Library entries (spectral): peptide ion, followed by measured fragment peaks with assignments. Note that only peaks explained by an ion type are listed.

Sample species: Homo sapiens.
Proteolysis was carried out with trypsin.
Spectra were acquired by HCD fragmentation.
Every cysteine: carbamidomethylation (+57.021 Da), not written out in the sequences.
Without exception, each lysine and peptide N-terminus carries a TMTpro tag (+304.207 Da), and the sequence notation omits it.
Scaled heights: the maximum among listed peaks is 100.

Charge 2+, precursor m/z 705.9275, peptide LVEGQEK
305.216: 42 = whole tag
390.305: 37 = a1
418.300: 100 = b1
451.322: 43 = y1
489.374: 9 = a2
517.369: 57 = b2
562.354: 4 = y2-18
580.363: 28 = y2
618.417: 8 = a3
646.411: 51 = b3
691.400: 4 = y3-17
697.419: 6 = p-17(2+)
703.433: 16 = b4
708.423: 12 = y3
748.416: 3 = y4-17
765.444: 56 = y4
803.497: 9 = a5
831.492: 30 = b5
876.477: 9 = y5-18
894.487: 44 = y5
932.538: 5 = a6
960.533: 30 = b6
975.545: 3 = y6-18
993.557: 41 = y6
Certainty: confident

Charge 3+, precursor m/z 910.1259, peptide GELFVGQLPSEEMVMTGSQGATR
120.081: 31 = Imm-F
157.097: 9 = int(VG)
167.081: 6 = int(PS-18)
175.119: 13 = y1
185.092: 9 = int(PS)
186.087: 11 = int(GQ)
217.082: 2 = int(SE)
259.092: 3 = int(EE)
276.167: 5 = y2
285.155: 9 = int(VGQ)
296.124: 11 = int(PSE-18)
314.134: 10 = int(PSE)
346.124: 5 = int(SEE)
362.238: 3 = b1
404.225: 8 = y4
443.177: 27 = int(PSEE)
491.280: 16 = b2
532.283: 4 = y5
574.216: 10 = int(PSEEM)
576.371: 4 = a3
604.364: 49 = b3
619.315: 8 = y6
673.286: 5 = int(PSEEMV)
676.336: 26 = y7
723.437: 10 = a4
751.432: 100 = b4
759.372: 3 = y8-18
777.384: 28 = y8
822.502: 3 = a5
850.500: 30 = b5
907.522: 18 = b6
908.423: 39 = y9
1007.491: 19 = y10
1035.580: 41 = b7
1120.663: 4 = a8
1138.531: 12 = y11
1139.536: 12 = y11 iso1
1148.664: 25 = b8
1267.577: 8 = y12
1268.576: 9 = y12 iso1
1396.612: 3 = y13
1397.624: 5 = y13 iso1
1483.654: 5 = y14
1484.652: 6 = y14 iso1
1562.693: 3 = y15-18
1563.682: 5 = y15-17
1580.701: 28 = y15
1581.705: 44 = y15 iso1
Certainty: confident

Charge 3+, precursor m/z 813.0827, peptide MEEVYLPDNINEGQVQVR
136.075: 94 = Imm-Y
158.092: 3 = y1-17
175.119: 16 = y1
185.092: 6 = int(PD-28)
186.087: 2 = int(GQ)
200.139: 5 = int(NI-28)
213.087: 18 = int(PD)
228.134: 5 = int(NI)
230.077: 2 = int(DN)
244.092: 3 = int(NE)
274.187: 6 = y2
305.215: 3 = whole tag
327.129: 33 = int(PDN)
385.218: 3 = y3-17
402.245: 10 = y3
408.260: 2 = a1
436.256: 12 = b1
440.213: 8 = int(LPDN)
501.313: 9 = y4
565.298: 13 = b2
629.372: 3 = y5
666.345: 7 = a3
683.298: 2 = int(PDNINE)
686.392: 33 = y6
694.340: 81 = b3
765.413: 13 = a4
793.408: 100 = b4
797.423: 4 = y7-18
815.434: 16 = y7
912.455: 8 = y8-17
928.476: 12 = a5
929.478: 54 = y8
956.471: 62 = b5
1041.559: 3 = a6
1042.562: 10 = y9
1069.554: 20 = b6
1139.577: 3 = y10-17
1156.603: 14 = y10
1157.607: 15 = y10 iso1
1254.606: 3 = y11-17
1255.609: 3 = y11-17 iso1
1271.631: 7 = y11
1272.633: 8 = y11 iso1
1351.661: 8 = y12-17
1352.660: 9 = y12-17 iso1
1368.683: 36 = y12
1369.685: 50 = y12 iso1
Certainty: confident

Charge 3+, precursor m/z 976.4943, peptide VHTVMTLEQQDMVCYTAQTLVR
110.071: 95 = Imm-H
136.075: 56 = Imm-Y
175.118: 76 = y1
215.137: 30 = int(TL)
244.091: 15 = int(QD)
271.172: 15 = b2(2+)
305.214: 43 = whole tag
312.693: 28 = b3-18(2+)
321.697: 46 = b3(2+)
362.227: 30 = b4-18(2+)
371.231: 30 = b4(2+)
404.281: 63 = b1
436.751: 34 = b5(2+)
478.268: 100 = b6-18(2+)
487.275: 27 = b6(2+)
488.318: 21 = y4
534.811: 32 = b7-18(2+)
541.341: 30 = b2
608.336: 51 = b8(2+)
642.385: 30 = b3
687.411: 19 = y6
723.446: 15 = b4-18
741.456: 23 = b4
788.456: 23 = y7
793.907: 27 = b11(2+)
872.492: 23 = b5
951.521: 34 = y8
1068.609: 15 = b7-18
1111.550: 87 = y9
1210.619: 54 = y10
1341.654: 25 = y11
1456.677: 22 = y12
Certainty: confident

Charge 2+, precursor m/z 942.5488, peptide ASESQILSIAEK
305.215: 57 = whole tag
348.257: 21 = a1
376.252: 58 = b1
451.320: 100 = y1
463.284: 24 = b2
564.331: 10 = a3
580.362: 42 = y2
592.326: 41 = b3
651.401: 72 = y3
679.357: 26 = b4
764.485: 23 = y4
779.421: 18 = a5
807.415: 100 = b5
851.514: 46 = y5
852.517: 46 = y5 iso1
892.505: 11 = a6
920.498: 85 = b6
934.044: 10 = p-17(2+)
964.599: 31 = y6
1033.583: 49 = b7
1034.586: 61 = b7 iso1
1077.680: 9 = y7
1102.603: 21 = b8-18
1120.614: 30 = b8
1215.685: 16 = b9-18
1304.737: 9 = b10
Certainty: confident

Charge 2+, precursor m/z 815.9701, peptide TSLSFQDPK
120.081: 4 = Imm-F
305.215: 22 = whole tag
378.269: 3 = a1
406.264: 13 = b1
451.321: 33 = y1
465.301: 2 = a2
493.297: 11 = b2
548.374: 100 = y2
578.384: 4 = a3
588.372: 3 = b3-18
606.378: 11 = b3
663.402: 7 = y3
665.418: 4 = a4
675.401: 4 = b4-18
693.411: 13 = b4
791.461: 3 = y4
822.466: 4 = b5-18
840.482: 5 = b5
938.527: 4 = y5
968.539: 9 = b6
1025.562: 5 = y6
1083.565: 45 = b7
Certainty: confident